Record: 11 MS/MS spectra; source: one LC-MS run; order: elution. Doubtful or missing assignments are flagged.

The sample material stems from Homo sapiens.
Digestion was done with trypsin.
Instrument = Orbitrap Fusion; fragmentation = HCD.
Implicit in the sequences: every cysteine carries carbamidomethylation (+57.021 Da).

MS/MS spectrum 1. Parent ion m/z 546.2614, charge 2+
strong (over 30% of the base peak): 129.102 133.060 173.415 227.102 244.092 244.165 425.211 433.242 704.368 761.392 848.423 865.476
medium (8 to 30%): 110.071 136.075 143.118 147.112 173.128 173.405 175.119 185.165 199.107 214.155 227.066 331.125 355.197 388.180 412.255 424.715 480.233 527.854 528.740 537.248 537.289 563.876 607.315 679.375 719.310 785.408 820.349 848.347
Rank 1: DQSGPPHEPK
Conf.: very high, 99%
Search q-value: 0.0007
Termini: one end was not made by the enzyme
Annotation:
147.112  y1
244.165  y2
607.315  y5
704.368  y6
761.392  y7
848.423  y8
424.715  y8++
244.092  b2
331.125  b3
719.310  b7
848.347  b8
129.102  y1-H2O
355.197  y3-H2O
480.233  y9-NH3++
227.066  b2-NH3
537.248  prec-H2O++
199.107  int. EP-CO
227.102  int. EP
110.071  immonium H

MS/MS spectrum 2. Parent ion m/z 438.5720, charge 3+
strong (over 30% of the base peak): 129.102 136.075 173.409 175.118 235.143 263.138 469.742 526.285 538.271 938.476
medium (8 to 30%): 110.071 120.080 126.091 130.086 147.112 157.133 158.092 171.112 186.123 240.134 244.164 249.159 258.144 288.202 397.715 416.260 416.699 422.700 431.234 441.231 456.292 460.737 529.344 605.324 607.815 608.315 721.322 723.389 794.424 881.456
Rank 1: VYIGSAGKPHER
Conf.: very high, 99%
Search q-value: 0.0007
Termini: one end was not made by the enzyme
Annotation:
175.118  y1
538.271  y4
723.389  y6
794.424  y7
397.715  y7++
881.456  y8
441.231  y8++
938.476  y9
469.742  y9++
526.285  y10++
607.815  y11++
263.138  b2
158.092  y1-NH3
460.737  y9-H2O++
235.143  a2
171.112  int. IG
186.123  int. GK
240.134  int. IGS-H2O
258.144  int. IGS
110.071  immonium H
136.075  immonium Y
608.315  y11++ iso1

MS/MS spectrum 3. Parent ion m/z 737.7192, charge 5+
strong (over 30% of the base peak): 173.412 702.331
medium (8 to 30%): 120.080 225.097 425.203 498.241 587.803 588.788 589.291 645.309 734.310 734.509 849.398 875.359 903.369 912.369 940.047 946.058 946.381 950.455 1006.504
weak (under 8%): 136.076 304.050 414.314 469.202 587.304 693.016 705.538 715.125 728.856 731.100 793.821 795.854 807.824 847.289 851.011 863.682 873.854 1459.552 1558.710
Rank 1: SHQSSYGQHGSGSSQSSGYGQHGSSSGQTFGFGQ[Deamidated]HR
Conf.: moderate, 80%
Annotation:
498.241  y4
645.309  y5
702.331  y6
849.398  y7
425.203  y7++
795.854  y15++
225.097  b2
875.359  b8
873.854  b18++
912.369  b28+++
946.058  b29+++
946.381  b19-H2O++
734.310  prec-NH3^5
120.080  immonium F
136.076  immonium Y
734.509  prec-NH3^5 iso1

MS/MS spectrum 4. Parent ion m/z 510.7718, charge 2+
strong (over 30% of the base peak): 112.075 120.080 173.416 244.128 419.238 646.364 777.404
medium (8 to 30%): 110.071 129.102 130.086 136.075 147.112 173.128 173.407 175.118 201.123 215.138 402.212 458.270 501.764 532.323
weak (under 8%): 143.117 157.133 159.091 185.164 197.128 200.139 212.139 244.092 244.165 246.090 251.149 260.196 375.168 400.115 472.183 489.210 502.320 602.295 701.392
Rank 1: [Formyl]-SKMNIPFR
Conf.: low, 45%
Competing matches: SK[Formyl]MNIPFR, low, 40%
Annotation (first sequence):
175.118  y1
419.238  y3
532.323  y4
646.364  y5
777.404  y6
244.128  b2
375.168  b3
489.210  b4
602.295  b5
402.212  y3-NH3
472.183  b4-NH3
501.764  prec-H2O++
246.090  int. MN
120.080  immonium F

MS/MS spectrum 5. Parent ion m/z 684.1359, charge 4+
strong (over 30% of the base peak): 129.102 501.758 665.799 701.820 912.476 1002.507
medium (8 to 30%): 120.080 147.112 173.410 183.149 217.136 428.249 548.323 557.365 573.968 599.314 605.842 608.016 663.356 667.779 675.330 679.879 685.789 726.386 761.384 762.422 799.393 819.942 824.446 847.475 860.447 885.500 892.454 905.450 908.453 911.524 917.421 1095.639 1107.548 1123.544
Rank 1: RIEAEEAIKGLN[Deamidated]GQKPLGAAEPITVK
Conf.: high, 90%
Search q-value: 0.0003
Annotation:
147.112  y1
557.365  y5
885.500  y9
1095.639  y11
548.323  y11++
762.422  y15++
847.475  y17++
911.524  y18++
608.016  y18+++
599.314  b5
799.393  b7
912.476  b8
605.842  b11++
663.356  b12++
819.942  b15++
726.386  b21+++
129.102  y1-H2O
679.879  prec-NH3++++

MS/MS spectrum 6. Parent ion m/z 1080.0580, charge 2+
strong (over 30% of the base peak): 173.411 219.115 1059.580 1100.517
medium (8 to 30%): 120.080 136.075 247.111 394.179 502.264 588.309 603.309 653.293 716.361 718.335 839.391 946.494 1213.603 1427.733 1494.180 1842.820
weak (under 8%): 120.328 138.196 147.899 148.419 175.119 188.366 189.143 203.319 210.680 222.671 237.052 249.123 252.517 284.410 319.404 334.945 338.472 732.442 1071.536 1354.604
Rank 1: AVGKDNFTLIPEGVN[Deamidated]GIEER
Conf.: high, 90%
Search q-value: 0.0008
Annotation:
175.119  y1
603.309  y5
718.335  y6
1100.517  y10
1213.603  y11
1427.733  y13
946.494  b9
1059.580  b10
1071.536  prec-NH3++
120.080  immonium F

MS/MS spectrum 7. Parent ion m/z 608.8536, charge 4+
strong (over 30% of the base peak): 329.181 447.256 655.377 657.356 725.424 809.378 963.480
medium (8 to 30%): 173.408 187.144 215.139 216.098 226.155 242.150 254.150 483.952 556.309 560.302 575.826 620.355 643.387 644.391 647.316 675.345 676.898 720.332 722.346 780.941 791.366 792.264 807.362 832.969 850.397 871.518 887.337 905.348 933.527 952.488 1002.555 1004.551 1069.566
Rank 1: LQVTNVLSQPLTQATVK[Methyl]LEHAK
Conf.: very low, 30%
Annotation:
620.355  y11++
676.898  y12++
725.424  y13++
483.952  y13+++
832.969  y15++
242.150  b2
556.309  b5
655.377  b6
780.941  y14-NH3++
329.181  int. QVT

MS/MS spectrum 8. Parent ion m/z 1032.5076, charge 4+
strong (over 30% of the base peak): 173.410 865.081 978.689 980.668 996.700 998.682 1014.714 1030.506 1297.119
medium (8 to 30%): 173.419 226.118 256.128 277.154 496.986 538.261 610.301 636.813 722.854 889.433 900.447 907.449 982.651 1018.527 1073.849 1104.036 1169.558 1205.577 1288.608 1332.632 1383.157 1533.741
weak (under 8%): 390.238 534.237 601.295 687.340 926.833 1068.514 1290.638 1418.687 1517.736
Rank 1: YLLSQSSQPQSAATAPSAMFPYPGQHGPAHPAFSIGSPSR as its M+1 isotope
Conf.: high, 90%
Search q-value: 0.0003
Annotation:
1018.527  y10
900.447  y18++
1030.506  y20++
687.340  y20+++
1104.036  y21++
1169.558  y22++
1297.119  y25++
865.081  y25+++
1332.632  y26++
1383.157  y27++
1418.687  y28++
1073.849  y32+++
277.154  b2
390.238  b3
907.449  b8
1290.638  b12
1533.741  b15
1288.608  y25-NH3++
889.433  b8-H2O
226.118  int. QP
256.128  int. APS
534.237  int. PSAMF

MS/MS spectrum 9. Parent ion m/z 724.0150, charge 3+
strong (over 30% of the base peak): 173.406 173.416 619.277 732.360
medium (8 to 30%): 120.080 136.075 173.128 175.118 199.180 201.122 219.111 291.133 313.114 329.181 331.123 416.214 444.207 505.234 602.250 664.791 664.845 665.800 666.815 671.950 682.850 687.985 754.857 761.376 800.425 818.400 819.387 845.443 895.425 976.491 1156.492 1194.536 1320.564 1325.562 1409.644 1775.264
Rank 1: GDSALFAVN[Deamidated]GFNMLINGGSER
Conf.: moderate, 80%
Competing matches: GDSALFAVNGFN[Deamidated]MLINGGSER, very low, 15%
Annotation (first sequence):
175.118  y1
505.234  y5
619.277  y6
732.360  y7
845.443  y8
976.491  y9
1409.644  y13
754.857  y14++
331.123  b4
444.207  b5
761.376  b8
1194.536  b12
602.250  y6-NH3
313.114  b4-H2O
416.214  a5
219.111  int. FA
120.080  immonium F

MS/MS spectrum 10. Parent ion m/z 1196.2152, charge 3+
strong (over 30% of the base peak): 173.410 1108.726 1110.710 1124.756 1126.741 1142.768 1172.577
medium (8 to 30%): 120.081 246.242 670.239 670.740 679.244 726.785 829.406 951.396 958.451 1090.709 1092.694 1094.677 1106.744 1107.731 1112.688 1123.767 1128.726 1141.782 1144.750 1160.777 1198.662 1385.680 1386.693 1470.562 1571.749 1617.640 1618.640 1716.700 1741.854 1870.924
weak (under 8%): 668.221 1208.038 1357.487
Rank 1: HDSEQDNSDNNTIFVQGLGENVTIESVADYFK as its M+1 isotope
Conf.: high, 90%
Annotation:
829.406  y7
958.451  y8
1172.577  y10
1385.680  y12
1571.749  y14
1741.854  y16
1357.487  b12
679.244  b12++
1470.562  b13
1617.640  b14
1716.700  b15
951.396  b17++
670.239  b12-H2O++
670.740  b12-NH3++
726.785  b13-H2O++
120.081  immonium F
1386.693  y12 iso1
1618.640  b14 iso1

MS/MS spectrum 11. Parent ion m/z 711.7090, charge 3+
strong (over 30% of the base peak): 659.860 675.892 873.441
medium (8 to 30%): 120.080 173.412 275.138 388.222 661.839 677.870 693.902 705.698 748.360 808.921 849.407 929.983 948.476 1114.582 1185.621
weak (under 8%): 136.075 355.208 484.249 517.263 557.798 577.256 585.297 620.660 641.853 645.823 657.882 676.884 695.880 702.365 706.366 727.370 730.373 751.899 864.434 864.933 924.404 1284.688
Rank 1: [Formyl]-VFLENVIRDAVTYTEHAK
Conf.: moderate, 80%
Annotation:
355.208  y3
484.249  y4
585.297  y5
748.360  y6
849.407  y7
948.476  y8
645.823  y11++
702.365  y12++
751.899  y13++
808.921  y14++
873.441  y15++
929.983  y16++
275.138  b2
388.222  b3
517.263  b4
730.373  b6
1114.582  b9
557.798  b9++
1185.621  b10
1284.688  b11
864.434  y15-H2O++
864.933  y15-NH3++
705.698  prec-H2O+++
120.080  immonium F
136.075  immonium Y